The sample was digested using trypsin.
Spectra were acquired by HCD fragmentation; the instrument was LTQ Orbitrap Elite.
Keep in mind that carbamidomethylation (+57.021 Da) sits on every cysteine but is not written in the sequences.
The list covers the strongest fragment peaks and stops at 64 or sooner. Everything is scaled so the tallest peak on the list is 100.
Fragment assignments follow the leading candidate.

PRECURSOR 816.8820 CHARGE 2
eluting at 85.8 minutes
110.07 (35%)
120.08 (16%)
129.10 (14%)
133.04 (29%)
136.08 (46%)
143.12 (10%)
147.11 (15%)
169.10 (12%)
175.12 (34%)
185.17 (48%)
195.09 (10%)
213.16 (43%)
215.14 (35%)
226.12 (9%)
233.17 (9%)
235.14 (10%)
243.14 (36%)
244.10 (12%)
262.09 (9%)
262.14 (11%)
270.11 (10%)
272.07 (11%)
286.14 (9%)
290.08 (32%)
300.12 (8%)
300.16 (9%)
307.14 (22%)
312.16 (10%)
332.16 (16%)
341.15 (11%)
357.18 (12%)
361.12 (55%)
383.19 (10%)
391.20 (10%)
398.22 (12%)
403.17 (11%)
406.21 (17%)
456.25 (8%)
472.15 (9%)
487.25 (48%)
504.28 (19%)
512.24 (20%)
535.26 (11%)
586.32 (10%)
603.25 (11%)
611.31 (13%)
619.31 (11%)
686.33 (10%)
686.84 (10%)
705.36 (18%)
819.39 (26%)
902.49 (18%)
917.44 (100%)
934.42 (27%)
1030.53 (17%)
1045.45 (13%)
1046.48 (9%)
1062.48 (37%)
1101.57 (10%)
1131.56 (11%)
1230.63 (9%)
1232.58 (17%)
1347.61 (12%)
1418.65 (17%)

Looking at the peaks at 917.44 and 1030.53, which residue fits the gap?
Difference 113.09, in line with leucine or isoleucine (L/I) (residue mass 113.08).

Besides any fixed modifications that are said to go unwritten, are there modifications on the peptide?
No.

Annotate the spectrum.
147.11 (y1); 307.14 (y2); 406.21 (y3); 535.26 (y4); 705.36 (y6); 917.44 (y8); 1030.53 (y9); 1101.57 (y10); 243.14 (b2); 403.17 (b3); 603.25 (b5); 129.10 (y1-H2O); 215.14 (a2); 270.11 (internal-PDG); 286.14 (internal-DGL); 300.16 (internal-GLE); 361.12 (internal-CEA); 383.19 (internal-LPDG); 512.24 (internal-PDGLE); 611.31 (internal-PDGLEV); 133.04 (imm C(cam))

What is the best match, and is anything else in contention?
LECEALPDGLEVCK
Chance of being right: 0.90
Probable co-eluting peptide: VLADGIQDAEDLSER [z=2] - 175.12 (y1); 213.16 (b2); 391.20 (y3); 456.25 (b5); 504.28 (y4); 619.31 (y5); 819.39 (y7); 934.42 (y8); 1062.48 (y9); 1232.58 (y11); 1347.61 (y12); 1418.65 (y13)